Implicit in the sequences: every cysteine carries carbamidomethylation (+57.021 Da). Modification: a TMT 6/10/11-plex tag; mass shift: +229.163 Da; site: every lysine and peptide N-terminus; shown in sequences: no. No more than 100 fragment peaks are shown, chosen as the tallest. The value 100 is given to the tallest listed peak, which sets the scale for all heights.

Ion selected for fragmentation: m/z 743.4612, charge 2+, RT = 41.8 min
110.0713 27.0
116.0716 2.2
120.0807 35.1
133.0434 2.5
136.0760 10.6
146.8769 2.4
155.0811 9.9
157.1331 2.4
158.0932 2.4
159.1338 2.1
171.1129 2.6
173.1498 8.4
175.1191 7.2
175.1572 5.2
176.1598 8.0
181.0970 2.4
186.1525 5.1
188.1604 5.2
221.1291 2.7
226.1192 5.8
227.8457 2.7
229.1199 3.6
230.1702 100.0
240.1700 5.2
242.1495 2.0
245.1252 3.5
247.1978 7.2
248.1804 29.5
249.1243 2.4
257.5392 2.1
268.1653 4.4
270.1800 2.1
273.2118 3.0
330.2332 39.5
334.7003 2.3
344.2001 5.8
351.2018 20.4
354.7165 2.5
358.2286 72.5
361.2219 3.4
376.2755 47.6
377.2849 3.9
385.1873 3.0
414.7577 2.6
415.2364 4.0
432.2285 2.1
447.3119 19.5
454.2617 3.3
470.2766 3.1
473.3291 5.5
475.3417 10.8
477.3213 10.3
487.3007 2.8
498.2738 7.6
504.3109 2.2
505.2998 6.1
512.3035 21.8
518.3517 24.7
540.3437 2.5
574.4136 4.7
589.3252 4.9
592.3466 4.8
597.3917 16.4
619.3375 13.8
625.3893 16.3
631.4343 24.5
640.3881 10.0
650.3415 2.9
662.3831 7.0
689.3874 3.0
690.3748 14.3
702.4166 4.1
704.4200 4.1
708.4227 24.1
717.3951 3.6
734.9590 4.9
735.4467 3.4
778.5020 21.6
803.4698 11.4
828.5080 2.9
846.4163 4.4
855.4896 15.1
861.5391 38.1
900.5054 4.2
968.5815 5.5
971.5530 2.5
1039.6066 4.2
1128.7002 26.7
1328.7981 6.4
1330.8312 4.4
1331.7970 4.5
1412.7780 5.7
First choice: QPGIT(-18.01)FIAAK, highly likely
Formula: C65[13C]8H118N14[15N]2O16
Calculated mass: 1484.9121 Da
Error: -2.8 ppm
Taxon: Homo sapiens
Precursor neutral mass: 1484.908 Da
Stretches of unproven order: P2-G3
Peaks accounted for: 120.0807 -> immonium F, 155.0811 -> PG internal, 171.1129 -> GI internal, 230.1702 -> cleaved tag, 268.1653 -> PGI internal, 330.2332 -> a1, 351.2018 -> PGIT(-18.01) internal, 358.2286 -> b1, 376.2755 -> y1, 415.2364 -> T(-18.01)FIA internal, 447.3119 -> y2, 498.2738 -> PGIT(-18.01)F internal, 512.3035 -> b3, 518.3517 -> y3, 597.3917 -> a4, 625.3893 -> b4, 631.4343 -> y4, 708.4227 -> b5, 778.5020 -> y5, 855.4896 -> b6, 861.5391 -> y6, 968.5815 -> b7, 1039.6066 -> b8, 1128.7002 -> y9

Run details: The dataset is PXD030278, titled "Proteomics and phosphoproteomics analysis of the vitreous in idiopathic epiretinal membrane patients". The biological source of the sample is Homo sapiens. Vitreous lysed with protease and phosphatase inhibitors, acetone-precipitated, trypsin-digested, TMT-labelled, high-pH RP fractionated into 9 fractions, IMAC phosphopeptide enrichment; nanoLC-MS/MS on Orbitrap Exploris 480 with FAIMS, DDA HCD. Sample conditions: material: vitreous humor. Proteins were proteolysed with trypsin. Precursors were fragmented using HCD; instrument: Orbitrap Exploris 480.